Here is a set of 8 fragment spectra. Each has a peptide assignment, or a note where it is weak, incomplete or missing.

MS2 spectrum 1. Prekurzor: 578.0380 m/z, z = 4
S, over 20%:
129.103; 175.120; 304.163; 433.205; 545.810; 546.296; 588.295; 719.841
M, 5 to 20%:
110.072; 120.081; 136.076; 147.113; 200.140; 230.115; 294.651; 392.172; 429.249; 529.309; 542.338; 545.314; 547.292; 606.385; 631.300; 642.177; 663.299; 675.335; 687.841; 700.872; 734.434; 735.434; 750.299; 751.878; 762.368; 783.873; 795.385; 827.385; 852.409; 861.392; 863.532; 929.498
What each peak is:
y1: 175.120
y2: 304.163
y3: 433.205
y4: 546.296
y5: 675.335
y6: 762.368
y10^2+: 663.299
y11^2+: 719.841
y12^2+: 783.873
y13^2+: 827.385
b2: 200.140
b4: 429.249
b5: 542.338
b12^2+: 700.872
y10-64^2+: 631.300
y11-64^2+: 687.841
y13-64^2+: 795.385
Best hit: AKTQINSQLRPM[+31.9898]M[+15.9949]SELEER - very likely

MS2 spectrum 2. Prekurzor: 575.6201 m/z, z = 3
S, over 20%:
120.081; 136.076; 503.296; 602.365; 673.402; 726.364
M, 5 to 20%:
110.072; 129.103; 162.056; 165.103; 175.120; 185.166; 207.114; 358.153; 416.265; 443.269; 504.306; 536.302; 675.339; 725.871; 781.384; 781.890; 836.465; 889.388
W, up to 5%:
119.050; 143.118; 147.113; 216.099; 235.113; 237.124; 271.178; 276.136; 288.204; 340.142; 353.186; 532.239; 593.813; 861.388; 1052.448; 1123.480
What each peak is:
y1: 175.120
y2: 288.204
y3: 416.265
y4: 503.296
y5: 602.365
y6: 673.402
y7: 836.465
b3: 358.153
b8: 889.388
b9: 1052.448
b10: 1123.480
y2-17: 271.178
b3-18: 340.142
a8: 861.388
internal-SQ: 216.099
internal-PP[+15.9949]SAY: 532.239
immonium H: 110.072
immonium Y: 136.076
Best hit: GYHPP[+15.9949]SAYYAVSQLR - long shot / GYHP[+15.9949]PSAYYAVSQLR - long shot
The doubt is over which residue is modified.

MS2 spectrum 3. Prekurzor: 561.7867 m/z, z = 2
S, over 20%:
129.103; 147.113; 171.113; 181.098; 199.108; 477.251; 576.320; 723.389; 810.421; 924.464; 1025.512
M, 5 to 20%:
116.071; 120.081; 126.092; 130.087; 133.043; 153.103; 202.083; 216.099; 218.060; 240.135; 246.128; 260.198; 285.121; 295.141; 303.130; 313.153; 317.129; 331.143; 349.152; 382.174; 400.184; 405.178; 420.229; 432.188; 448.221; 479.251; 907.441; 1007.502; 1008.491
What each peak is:
y1: 147.113
y2: 260.198
y3: 420.229
y4: 477.251
y5: 576.320
y6: 723.389
y7: 810.421
y8: 924.464
y9: 1025.512
b2: 199.108
b3: 313.153
b4: 400.184
y1-18: 129.103
y1-17: 130.087
y8-17: 907.441
y9-18: 1007.502
y9-17: 1008.491
b2-18: 181.098
b3-18: 295.141
b4-18: 382.174
a2: 171.113
internal-NS: 202.083
internal-TN: 216.099
internal-GC[+57.0215]: 218.060
internal-TNS-18: 285.121
internal-TNS: 303.130
internal-VGC[+57.0215]: 317.129
internal-GC[+57.0215]L: 331.143
internal-NSF: 349.152
internal-NSFV: 448.221
immonium F: 120.081
immonium C(cam): 133.043
Best hit: PTNSFVGC[+57.0215]LK - near certain

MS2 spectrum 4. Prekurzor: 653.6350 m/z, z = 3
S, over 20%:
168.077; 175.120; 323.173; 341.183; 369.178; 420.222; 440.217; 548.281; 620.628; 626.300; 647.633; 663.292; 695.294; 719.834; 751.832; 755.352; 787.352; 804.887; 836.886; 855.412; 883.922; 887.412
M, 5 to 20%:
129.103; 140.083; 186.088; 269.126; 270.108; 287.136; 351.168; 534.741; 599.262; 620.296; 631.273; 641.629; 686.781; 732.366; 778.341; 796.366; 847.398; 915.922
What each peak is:
y1: 175.120
y4: 420.222
y5: 548.281
y7: 796.366
y12^2+: 695.294
y13^2+: 751.832
y14^2+: 787.352
y15^2+: 836.886
y16^2+: 887.412
y17^2+: 915.922
b2: 186.088
b3: 287.136
y7-64: 732.366
y8-64: 847.398
y12-64^2+: 663.292
y12-17^2+: 686.781
y13-64^2+: 719.834
y14-64^2+: 755.352
y15-64^2+: 804.887
y16-64^2+: 855.412
y17-64^2+: 883.922
b2-18: 168.077
b3-18: 269.126
b3-17: 270.108
b4-17: 369.178
b5-17: 440.217
parent-18^3+: 647.633
Best hit: QGTVALQEAQDTM[+15.9949]QGTSR and a sodium ion in place of a proton (+21.982 Da), position not fixed by the fragments - very likely

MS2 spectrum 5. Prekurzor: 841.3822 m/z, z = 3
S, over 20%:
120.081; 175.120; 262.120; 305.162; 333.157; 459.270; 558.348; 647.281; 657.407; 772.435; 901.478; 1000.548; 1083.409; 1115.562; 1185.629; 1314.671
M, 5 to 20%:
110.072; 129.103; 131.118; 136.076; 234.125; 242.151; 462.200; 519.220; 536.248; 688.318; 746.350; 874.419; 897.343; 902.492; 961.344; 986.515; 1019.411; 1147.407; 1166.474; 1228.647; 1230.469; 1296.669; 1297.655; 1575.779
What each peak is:
y1: 175.120
y7: 961.344
y9: 1147.407
b2: 242.151
b9: 986.515
b10: 1115.562
b11: 1228.647
y7-64: 897.343
y9-64: 1083.409
immonium F: 120.081
Best hit: IQSVKTEAEELFGETM[+15.9949]EM[+31.9898]MDR - long shot / IQSVKTEAEELFGETM[+15.9949]EMM[+31.9898]DR - long shot / IQSVKTEAEELFGETMEM[+31.9898]M[+15.9949]DR - long shot
The doubt is over which residue is modified.

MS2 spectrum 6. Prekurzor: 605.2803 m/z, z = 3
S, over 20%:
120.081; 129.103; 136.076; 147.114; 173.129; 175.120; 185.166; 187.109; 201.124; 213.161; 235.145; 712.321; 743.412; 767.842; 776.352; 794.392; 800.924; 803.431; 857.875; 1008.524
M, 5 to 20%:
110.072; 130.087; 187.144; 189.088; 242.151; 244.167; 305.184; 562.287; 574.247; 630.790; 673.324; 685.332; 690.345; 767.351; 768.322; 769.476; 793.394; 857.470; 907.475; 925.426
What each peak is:
y1: 175.120
y10^2+: 574.247
y11^2+: 630.790
y12^2+: 712.321
y13^2+: 776.352
y13-18^2+: 767.351
y13-17^2+: 767.842
a2: 235.145
immonium F: 120.081
immonium Y: 136.076
Best hit: VYQYLAADC[+57.0215]TSTFPR plus a sodium ion in place of a proton (+21.982 Da), site not determined - toss-up

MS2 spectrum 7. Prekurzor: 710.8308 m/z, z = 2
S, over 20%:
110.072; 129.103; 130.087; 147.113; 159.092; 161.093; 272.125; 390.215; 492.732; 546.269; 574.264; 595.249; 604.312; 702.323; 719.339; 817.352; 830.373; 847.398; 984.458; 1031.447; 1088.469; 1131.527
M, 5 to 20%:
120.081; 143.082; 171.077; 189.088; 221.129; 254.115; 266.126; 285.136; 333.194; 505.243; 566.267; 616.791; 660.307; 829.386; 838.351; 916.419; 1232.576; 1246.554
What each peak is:
y1: 147.113
y2: 333.194
y3: 390.215
y4: 505.243
y5: 604.312
y6: 719.339
y7: 847.398
y8: 984.458
y8^2+: 492.732
y9: 1131.527
y9^2+: 566.267
y10: 1232.576
y10^2+: 616.791
y11^2+: 660.307
b2: 189.088
b5: 574.264
b6: 702.323
b7: 817.352
b8: 916.419
b9: 1031.447
b10: 1088.469
y1-18: 129.103
y1-17: 130.087
y7-18: 829.386
y7-17: 830.373
b2-18: 171.077
b3-18: 272.125
a2: 161.093
a5: 546.269
internal-HQ: 266.126
internal-FH: 285.136
immonium H: 110.072
immonium F: 120.081
immonium W: 159.092
Best hit: TSTFHQDVDGWK - near certain

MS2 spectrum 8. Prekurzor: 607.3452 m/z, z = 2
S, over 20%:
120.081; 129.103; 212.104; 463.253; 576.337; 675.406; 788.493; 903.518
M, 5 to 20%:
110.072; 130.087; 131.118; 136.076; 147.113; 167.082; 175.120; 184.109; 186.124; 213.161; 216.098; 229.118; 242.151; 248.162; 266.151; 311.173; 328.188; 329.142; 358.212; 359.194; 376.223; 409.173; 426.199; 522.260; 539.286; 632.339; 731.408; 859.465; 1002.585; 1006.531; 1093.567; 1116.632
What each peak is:
y1: 147.113
y2: 248.162
y3: 376.223
y4: 463.253
y5: 576.337
y6: 675.406
y7: 788.493
y8: 903.518
y9: 1002.585
y10: 1116.632
b2: 212.104
b3: 311.173
b4: 426.199
b5: 539.286
y1-18: 129.103
y1-17: 130.087
y3-18: 358.212
y3-17: 359.194
b4-17: 409.173
b5-17: 522.260
a2: 184.109
internal-LV: 213.161
internal-SQ: 216.098
internal-DL: 229.118
internal-VDL: 328.188
Best hit: PNVDLVLSQTK - near certain

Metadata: Origin (species): Homo sapiens. The study asks how the expression level of the dominant keratin 14 R125P mutation, which causes epidermolysis bullosa simplex, reshapes the adhesome and matrisome. Integrin adhesion complexes were isolated from isogenic human keratinocyte lines expressing defined ratios of wild-type and mutant K14 and quantified by label-free spectral-count proteomics. The digesting enzyme was trypsin. Instrument: Q Exactive HF.